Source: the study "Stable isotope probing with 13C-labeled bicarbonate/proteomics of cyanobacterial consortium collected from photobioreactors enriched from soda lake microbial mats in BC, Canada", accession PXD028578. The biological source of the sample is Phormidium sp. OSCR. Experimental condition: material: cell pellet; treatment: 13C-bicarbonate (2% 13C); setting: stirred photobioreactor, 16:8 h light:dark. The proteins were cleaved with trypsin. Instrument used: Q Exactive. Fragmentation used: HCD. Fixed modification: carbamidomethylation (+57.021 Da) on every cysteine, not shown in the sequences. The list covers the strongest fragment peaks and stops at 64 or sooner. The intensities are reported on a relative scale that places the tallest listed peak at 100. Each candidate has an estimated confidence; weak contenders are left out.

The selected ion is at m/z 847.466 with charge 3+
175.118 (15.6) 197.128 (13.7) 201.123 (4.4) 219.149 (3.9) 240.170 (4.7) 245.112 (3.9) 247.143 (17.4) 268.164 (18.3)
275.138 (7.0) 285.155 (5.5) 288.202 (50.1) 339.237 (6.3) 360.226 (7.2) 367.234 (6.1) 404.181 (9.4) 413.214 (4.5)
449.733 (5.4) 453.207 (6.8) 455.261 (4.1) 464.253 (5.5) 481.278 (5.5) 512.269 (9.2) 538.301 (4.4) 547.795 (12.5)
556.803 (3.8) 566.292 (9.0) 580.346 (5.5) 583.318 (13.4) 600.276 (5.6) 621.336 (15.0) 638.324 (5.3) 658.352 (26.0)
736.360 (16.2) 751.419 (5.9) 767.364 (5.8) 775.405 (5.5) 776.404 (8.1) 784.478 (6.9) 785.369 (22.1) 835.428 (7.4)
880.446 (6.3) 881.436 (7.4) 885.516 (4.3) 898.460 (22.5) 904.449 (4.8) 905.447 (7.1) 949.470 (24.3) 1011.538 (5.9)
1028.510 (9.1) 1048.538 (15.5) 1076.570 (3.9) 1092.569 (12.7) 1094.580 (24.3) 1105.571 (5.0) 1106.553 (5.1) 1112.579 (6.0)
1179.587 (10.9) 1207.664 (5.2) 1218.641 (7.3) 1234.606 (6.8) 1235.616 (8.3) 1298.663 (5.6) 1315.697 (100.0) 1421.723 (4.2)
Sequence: QGVQGISDIITIPGLVNVDFADIR
Match confidence: 99%
Theoretical neutral mass: 2539.3646 Da
Share of listed intensity explained: 65%
Bond coverage: 15 of 23
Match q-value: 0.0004
Measured neutral mass: 2539.376 Da
Identified fragments:
m/z 1315.697: y(12)
m/z 288.202: y(2)
m/z 658.352: y(12) 2+
m/z 949.470: y(8)
m/z 1094.580: b(11)-H2O
m/z 898.460: b(9)
m/z 785.369: b(8)
m/z 268.164: IPG internal
m/z 736.360: y(6)
m/z 175.118: y(1)
m/z 1048.538: y(9)
m/z 621.336: y(5)
m/z 583.318: b(6)
m/z 566.292: b(6)-NH3
m/z 881.436: b(9)-NH3
m/z 835.428: y(7)
m/z 1218.641: y(11)
m/z 453.207: b(5)-NH3
m/z 880.446: b(9)-H2O
m/z 367.234: PGLV internal
m/z 1011.538: b(10)
m/z 767.364: b(8)-H2O
m/z 1298.663: y(12)-NH3
m/z 285.155: b(3)
m/z 481.278: PGLVN internal
m/z 580.346: PGLVNV internal
m/z 1207.664: b(12)-H2O
m/z 413.214: b(4)
m/z 201.123: IS internal